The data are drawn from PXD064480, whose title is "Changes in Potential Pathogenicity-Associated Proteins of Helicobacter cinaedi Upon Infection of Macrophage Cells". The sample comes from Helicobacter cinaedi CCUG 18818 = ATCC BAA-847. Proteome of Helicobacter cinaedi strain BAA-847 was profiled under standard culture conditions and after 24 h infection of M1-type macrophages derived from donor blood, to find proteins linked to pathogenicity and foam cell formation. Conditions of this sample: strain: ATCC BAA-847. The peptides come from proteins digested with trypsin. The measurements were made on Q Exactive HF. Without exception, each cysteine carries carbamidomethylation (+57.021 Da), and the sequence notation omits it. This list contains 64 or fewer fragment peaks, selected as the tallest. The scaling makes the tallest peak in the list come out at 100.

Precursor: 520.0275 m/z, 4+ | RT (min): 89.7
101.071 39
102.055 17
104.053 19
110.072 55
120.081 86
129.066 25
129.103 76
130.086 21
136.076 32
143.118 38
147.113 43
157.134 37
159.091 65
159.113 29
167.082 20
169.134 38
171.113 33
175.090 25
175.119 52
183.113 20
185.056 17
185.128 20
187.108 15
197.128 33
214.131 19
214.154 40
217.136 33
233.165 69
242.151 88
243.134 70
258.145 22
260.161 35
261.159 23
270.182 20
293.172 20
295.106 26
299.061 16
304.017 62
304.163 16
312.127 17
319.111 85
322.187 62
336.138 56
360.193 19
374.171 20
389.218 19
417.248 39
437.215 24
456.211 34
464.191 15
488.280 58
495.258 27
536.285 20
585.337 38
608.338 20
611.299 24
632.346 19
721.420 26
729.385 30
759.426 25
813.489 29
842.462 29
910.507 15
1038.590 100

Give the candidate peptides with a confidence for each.
GANSVMALGTHPVLSGPAIER (prob. 0.99)

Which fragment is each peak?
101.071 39 a2
102.055 17 immonium E
104.053 19 immonium M
110.072 55 immonium H
120.081 86 none
129.066 25 b2
129.103 76 none
130.086 21 none
136.076 32 none
143.118 38 none
147.113 43 none
157.134 37 none
159.091 65 none
159.113 29 none
167.082 20 none
169.134 38 none
171.113 33 none
175.090 25 none
175.119 52 y1
183.113 20 none
185.056 17 none
185.128 20 none
187.108 15 none
197.128 33 none
214.131 19 none
214.154 40 none
217.136 33 none
233.165 69 none
242.151 88 internal ALG
243.134 70 none
258.145 22 internal LSG
260.161 35 none
261.159 23 none
270.182 20 none
293.172 20 y5^2
295.106 26 none
299.061 16 none
304.017 62 none
304.163 16 y2
312.127 17 b4-H2O
319.111 85 none
322.187 62 none
336.138 56 none
360.193 19 none
374.171 20 none
389.218 19 none
417.248 39 y3
437.215 24 none
456.211 34 none
464.191 15 none
488.280 58 y4
495.258 27 none
536.285 20 none
585.337 38 y5
608.338 20 none
611.299 24 none
632.346 19 none
721.420 26 none
729.385 30 y7
759.426 25 y15^2
813.489 29 none
842.462 29 y8
910.507 15 none
1038.590 100 y10

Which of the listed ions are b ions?
b2.

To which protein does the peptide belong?
Ribose-phosphate pyrophosphokinase (prsA, A0AAI8MN56), residues 238 to 258.

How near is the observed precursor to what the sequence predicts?
That is an error of +1.1 ppm, since the calculated m/z is 520.0269.